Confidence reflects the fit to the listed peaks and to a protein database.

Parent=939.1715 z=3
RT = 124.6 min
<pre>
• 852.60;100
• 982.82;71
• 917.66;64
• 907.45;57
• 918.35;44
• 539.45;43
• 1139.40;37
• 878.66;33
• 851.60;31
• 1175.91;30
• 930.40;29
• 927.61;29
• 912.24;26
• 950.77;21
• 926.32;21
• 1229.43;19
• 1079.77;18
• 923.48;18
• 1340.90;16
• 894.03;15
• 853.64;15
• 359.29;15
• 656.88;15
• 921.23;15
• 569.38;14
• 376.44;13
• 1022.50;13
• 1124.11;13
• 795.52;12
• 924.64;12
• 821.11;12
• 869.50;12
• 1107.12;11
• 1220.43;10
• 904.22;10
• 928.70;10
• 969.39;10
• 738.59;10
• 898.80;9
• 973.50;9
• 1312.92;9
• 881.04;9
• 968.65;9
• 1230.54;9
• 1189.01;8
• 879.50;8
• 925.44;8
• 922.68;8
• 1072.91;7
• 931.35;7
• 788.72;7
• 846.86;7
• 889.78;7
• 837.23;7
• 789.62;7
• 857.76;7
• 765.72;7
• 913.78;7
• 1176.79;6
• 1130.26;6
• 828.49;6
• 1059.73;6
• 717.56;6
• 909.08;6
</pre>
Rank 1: [TMT6plex]-EPIPVLPTVHYNM[Oxidation]GGIPTN[Deamidated]YK[TMT6plex] (good)
Mods: a TMT 6/10/11-plex tag on the N-terminus, oxidation on M13, deamidation on N19 and a TMT 6/10/11-plex tag on K21; Precursor mass error: -3.7 ppm; Explained intensity: 54%; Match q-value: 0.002; Observed mass: 2814.493 Da
Identified fragments: {"359.29": "b1", "376.44": "y1", "539.45": "y2", "569.38": "b3", "656.88": "b10²⁺", "717.56": "y17³⁺", "738.59": "b11²⁺ or y4-NH3", "765.72": "b5", "795.52": "b12²⁺", "821.11": "y12²⁺", "852.60": "y5", "853.64": "y5 M+1", "878.66": "b6", "879.50": "b6 M+1", "912.24": "y14-H2O²⁺", "921.23": "y14²⁺", "926.32": "b15²⁺", "982.82": "b16²⁺", "1022.50": "y7 or b17-H2O²⁺", "1072.91": "b18-H2O²⁺", "1079.77": "y8", "1124.11": "y18²⁺", "1130.26": "b19-H2O²⁺", "1139.40": "b19²⁺", "1175.91": "b9", "1176.79": "b9 M+1", "1229.43": "y20²⁺", "1312.92": "b10", "1340.90": "y10"}

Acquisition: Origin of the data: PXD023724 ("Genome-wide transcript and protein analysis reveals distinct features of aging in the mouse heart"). The biological material was derived from Mus musculus. Recorded for this sample: strain: Diversity Outbred; material: heart; mixed in run: 10 mice of ages 6, 12 and 18 months, both sexes. The protein sample was treated with trypsin for digestion. The fragmentation method was CID, and the measurements were made on Orbitrap Fusion. The fragment scans are low resolution (about ±0.5 m/z).